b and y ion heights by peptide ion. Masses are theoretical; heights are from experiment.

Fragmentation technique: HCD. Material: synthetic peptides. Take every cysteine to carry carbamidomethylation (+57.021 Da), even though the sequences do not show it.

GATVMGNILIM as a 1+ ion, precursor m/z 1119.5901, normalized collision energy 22
	m/z=991.531, RelativeIntensity=2, ann=y9+
	m/z=970.539, RelativeIntensity=100, ann=b10+
	m/z=857.455, RelativeIntensity=74, ann=b9+
	m/z=791.415, RelativeIntensity=11, ann=y7+
	m/z=744.371, RelativeIntensity=61, ann=b8+
	m/z=660.375, RelativeIntensity=5, ann=y6+
	m/z=631.287, RelativeIntensity=9, ann=b7+
	m/z=603.353, RelativeIntensity=2, ann=y5+
	m/z=460.222, RelativeIntensity=5, ann=b5+

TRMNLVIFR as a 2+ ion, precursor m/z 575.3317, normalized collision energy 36
	m/z=975.544, RelativeIntensity=21, ann=b8+
	m/z=892.507, RelativeIntensity=88, ann=y7+
	m/z=828.476, RelativeIntensity=51, ann=b7+
	m/z=761.467, RelativeIntensity=39, ann=y6+
	m/z=715.392, RelativeIntensity=70, ann=b6+
	m/z=647.424, RelativeIntensity=20, ann=y5+
	m/z=616.324, RelativeIntensity=42, ann=b5+
	m/z=534.340, RelativeIntensity=34, ann=y4+
	m/z=524.808, RelativeIntensity=15, ann=y8++
	m/z=503.239, RelativeIntensity=12, ann=b4+
	m/z=435.271, RelativeIntensity=27, ann=y3+
	m/z=322.187, RelativeIntensity=16, ann=y2+
	m/z=308.665, RelativeIntensity=5, ann=b5++
	m/z=258.156, RelativeIntensity=18, ann=b2+
	m/z=175.119, RelativeIntensity=100, ann=y1+

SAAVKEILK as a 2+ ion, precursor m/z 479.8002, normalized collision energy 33
	m/z=800.524, RelativeIntensity=19, ann=y7+
	m/z=729.487, RelativeIntensity=13, ann=y6+
	m/z=630.419, RelativeIntensity=24, ann=y5+
	m/z=586.320, RelativeIntensity=16, ann=b6+
	m/z=502.324, RelativeIntensity=11, ann=y4+
	m/z=436.284, RelativeIntensity=9, ann=y8++
	m/z=400.766, RelativeIntensity=16, ann=y7++
	m/z=373.281, RelativeIntensity=24, ann=y3+
	m/z=260.197, RelativeIntensity=36, ann=y2+
	m/z=230.114, RelativeIntensity=25, ann=b3+
	m/z=159.076, RelativeIntensity=30, ann=b2+
	m/z=147.113, RelativeIntensity=100, ann=y1+

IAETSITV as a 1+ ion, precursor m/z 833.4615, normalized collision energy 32
	m/z=716.383, RelativeIntensity=11, ann=b7+
	m/z=615.335, RelativeIntensity=15, ann=b6+
	m/z=502.251, RelativeIntensity=63, ann=b5+
	m/z=415.219, RelativeIntensity=41, ann=b4+
	m/z=332.218, RelativeIntensity=7, ann=y3+
	m/z=314.171, RelativeIntensity=89, ann=b3+
	m/z=219.134, RelativeIntensity=59, ann=y2+
	m/z=185.128, RelativeIntensity=100, ann=b2+

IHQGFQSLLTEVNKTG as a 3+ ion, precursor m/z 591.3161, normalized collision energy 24
	m/z=1353.716, RelativeIntensity=3, ann=b12+
	m/z=1125.605, RelativeIntensity=3, ann=b10+
	m/z=1061.584, RelativeIntensity=5, ann=y10+
	m/z=1024.557, RelativeIntensity=17, ann=b9+
	m/z=974.552, RelativeIntensity=3, ann=y9+
	m/z=911.473, RelativeIntensity=40, ann=b8+
	m/z=861.468, RelativeIntensity=40, ann=y8+
	m/z=848.954, RelativeIntensity=4, ann=b15++
	m/z=798.389, RelativeIntensity=39, ann=b7+
	m/z=748.384, RelativeIntensity=100, ann=y7+
	m/z=734.383, RelativeIntensity=6, ann=b13++
	m/z=711.357, RelativeIntensity=14, ann=b6+
	m/z=668.859, RelativeIntensity=2, ann=y12++
	m/z=647.336, RelativeIntensity=42, ann=y6+
	m/z=627.828, RelativeIntensity=8, ann=b11++
	m/z=583.299, RelativeIntensity=8, ann=b5+
	m/z=563.306, RelativeIntensity=29, ann=b10++
	m/z=518.293, RelativeIntensity=46, ann=y5+
	m/z=512.782, RelativeIntensity=24, ann=b9++
	m/z=487.779, RelativeIntensity=2, ann=y9++
	m/z=456.240, RelativeIntensity=42, ann=b8++
	m/z=436.230, RelativeIntensity=2, ann=b4+
	m/z=431.237, RelativeIntensity=11, ann=y8++
	m/z=419.225, RelativeIntensity=22, ann=y4+
	m/z=399.698, RelativeIntensity=27, ann=b7++
	m/z=379.209, RelativeIntensity=5, ann=b3+
	m/z=374.695, RelativeIntensity=28, ann=y7++
	m/z=356.182, RelativeIntensity=8, ann=b6++
	m/z=305.182, RelativeIntensity=12, ann=y3+
	m/z=251.150, RelativeIntensity=13, ann=b2+
	m/z=177.087, RelativeIntensity=15, ann=y2+

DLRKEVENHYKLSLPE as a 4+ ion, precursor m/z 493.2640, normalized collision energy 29
	m/z=870.468, RelativeIntensity=1, ann=b7+
	m/z=806.926, RelativeIntensity=7, ann=b13++
	m/z=763.410, RelativeIntensity=8, ann=b12++
	m/z=706.868, RelativeIntensity=9, ann=b11++
	m/z=642.820, RelativeIntensity=7, ann=b10++
	m/z=642.357, RelativeIntensity=1, ann=b5+
	m/z=575.981, RelativeIntensity=67, ann=b14+++
	m/z=538.286, RelativeIntensity=13, ann=b13+++
	m/z=513.314, RelativeIntensity=2, ann=b4+
	m/z=509.276, RelativeIntensity=7, ann=b12+++
	m/z=493.769, RelativeIntensity=10, ann=y8++
	m/z=471.581, RelativeIntensity=3, ann=b11+++
	m/z=435.738, RelativeIntensity=2, ann=b7++
	m/z=425.239, RelativeIntensity=9, ann=y7++
	m/z=374.528, RelativeIntensity=2, ann=b9+++
	m/z=371.216, RelativeIntensity=2, ann=b6++
	m/z=321.682, RelativeIntensity=2, ann=b5++
	m/z=245.113, RelativeIntensity=100, ann=y2+
	m/z=229.118, RelativeIntensity=1, ann=b2+
	m/z=148.060, RelativeIntensity=9, ann=y1+